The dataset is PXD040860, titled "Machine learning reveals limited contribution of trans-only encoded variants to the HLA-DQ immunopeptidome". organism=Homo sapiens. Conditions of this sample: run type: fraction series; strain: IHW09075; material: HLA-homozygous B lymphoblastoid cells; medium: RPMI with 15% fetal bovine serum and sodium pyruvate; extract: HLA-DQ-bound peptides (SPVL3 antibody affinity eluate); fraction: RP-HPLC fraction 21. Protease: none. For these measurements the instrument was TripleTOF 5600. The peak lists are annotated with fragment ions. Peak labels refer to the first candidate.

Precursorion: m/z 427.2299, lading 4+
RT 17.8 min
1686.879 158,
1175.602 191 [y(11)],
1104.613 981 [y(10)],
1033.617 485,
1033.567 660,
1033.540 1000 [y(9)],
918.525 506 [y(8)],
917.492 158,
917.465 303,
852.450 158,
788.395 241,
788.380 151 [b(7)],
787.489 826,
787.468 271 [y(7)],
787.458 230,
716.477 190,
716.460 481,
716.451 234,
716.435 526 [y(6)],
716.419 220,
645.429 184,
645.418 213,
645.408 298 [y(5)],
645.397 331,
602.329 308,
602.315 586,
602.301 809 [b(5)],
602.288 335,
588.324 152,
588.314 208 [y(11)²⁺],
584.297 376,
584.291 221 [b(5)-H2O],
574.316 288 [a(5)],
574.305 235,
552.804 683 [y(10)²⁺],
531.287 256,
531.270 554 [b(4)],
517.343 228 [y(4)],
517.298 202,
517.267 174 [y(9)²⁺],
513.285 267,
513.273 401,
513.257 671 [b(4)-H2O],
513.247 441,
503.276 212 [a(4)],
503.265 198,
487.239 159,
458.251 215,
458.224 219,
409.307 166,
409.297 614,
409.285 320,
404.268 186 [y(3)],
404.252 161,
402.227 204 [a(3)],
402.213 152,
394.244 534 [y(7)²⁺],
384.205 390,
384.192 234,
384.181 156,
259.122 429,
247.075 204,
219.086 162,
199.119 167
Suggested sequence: RSWTAADMAAQITKR [almost certain, 99%]
Mods: none
Formula: C72H120N24O22S
Monoisotopic mass: 1704.8730 Da
Intensity explained: 41%